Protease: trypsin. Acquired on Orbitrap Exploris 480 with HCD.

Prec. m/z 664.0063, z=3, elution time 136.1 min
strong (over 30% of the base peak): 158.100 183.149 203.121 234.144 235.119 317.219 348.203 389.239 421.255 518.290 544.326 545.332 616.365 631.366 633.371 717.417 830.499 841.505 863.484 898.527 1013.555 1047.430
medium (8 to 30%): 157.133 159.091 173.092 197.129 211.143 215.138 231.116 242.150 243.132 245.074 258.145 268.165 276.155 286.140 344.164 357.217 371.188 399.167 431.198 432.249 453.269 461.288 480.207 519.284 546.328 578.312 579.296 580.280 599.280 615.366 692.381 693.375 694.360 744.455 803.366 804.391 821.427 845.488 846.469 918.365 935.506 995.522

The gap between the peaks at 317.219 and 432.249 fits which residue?
For a gap of 115.030, the match is aspartate (D), with residue mass 115.027.

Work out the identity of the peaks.
317.219 y3
432.249 y4
545.332 y5
616.365 y6
717.417 y7
830.499 y8
431.198 b4
803.366 b8
1047.430 b10
599.280 b6-H2O
286.140 int(VGE)
344.164 int(PVM(ox))

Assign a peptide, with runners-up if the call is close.
SPVM(ox)SVGEDEILTAIDGLK 99%

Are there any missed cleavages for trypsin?
No, none.

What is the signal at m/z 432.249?
The m/z 432.249 peak is y4, meaning the last 4 residues (DGLK), charge 1+.

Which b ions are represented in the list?
b4, b8 and b10.